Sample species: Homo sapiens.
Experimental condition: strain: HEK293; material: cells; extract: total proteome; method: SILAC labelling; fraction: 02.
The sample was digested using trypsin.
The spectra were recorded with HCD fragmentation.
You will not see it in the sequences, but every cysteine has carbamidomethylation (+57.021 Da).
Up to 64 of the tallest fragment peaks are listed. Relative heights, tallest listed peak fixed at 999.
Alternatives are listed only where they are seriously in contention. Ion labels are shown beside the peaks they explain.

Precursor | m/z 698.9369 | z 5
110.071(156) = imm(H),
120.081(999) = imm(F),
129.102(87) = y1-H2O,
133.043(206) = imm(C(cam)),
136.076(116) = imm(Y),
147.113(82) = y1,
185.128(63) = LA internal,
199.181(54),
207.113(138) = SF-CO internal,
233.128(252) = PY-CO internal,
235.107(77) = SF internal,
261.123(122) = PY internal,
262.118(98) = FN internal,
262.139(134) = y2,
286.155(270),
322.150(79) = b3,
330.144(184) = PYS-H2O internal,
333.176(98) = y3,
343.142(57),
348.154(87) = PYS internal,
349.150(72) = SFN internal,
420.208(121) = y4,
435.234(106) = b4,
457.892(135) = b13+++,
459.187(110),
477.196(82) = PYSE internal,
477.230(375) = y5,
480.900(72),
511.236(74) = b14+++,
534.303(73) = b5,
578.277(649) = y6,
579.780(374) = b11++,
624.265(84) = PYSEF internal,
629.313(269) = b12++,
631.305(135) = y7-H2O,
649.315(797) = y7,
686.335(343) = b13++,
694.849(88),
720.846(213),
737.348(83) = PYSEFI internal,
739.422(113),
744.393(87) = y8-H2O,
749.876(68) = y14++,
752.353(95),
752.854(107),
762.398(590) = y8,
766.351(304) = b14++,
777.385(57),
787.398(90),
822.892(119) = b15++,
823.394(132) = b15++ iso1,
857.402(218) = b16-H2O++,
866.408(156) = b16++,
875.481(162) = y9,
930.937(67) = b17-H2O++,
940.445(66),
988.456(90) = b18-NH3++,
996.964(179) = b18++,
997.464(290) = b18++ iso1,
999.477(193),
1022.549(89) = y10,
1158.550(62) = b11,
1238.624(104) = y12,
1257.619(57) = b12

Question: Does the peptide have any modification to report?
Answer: No reportable modification.

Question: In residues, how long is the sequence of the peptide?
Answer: Its length is 32 residues.

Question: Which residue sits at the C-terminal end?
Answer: It is lysine (K).

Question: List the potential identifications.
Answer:
1. PSHLVDAHTAEVNCLSFNPYSEFILATGSADK [0.99]

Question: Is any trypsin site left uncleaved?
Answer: No missed cleavages.

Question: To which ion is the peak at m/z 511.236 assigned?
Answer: Ion b14+++ is the peak at m/z 511.236: the first 14 residues (PSHLVDAHTAEVNC), charge 3+.

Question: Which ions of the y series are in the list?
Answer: y1, y2, y3, y4, y5, y6, y7, y8, y9, y10, y12 and y14.

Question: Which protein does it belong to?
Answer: Histone-binding protein RBBP7 (RBBP7, Q16576), residues 264 to 295.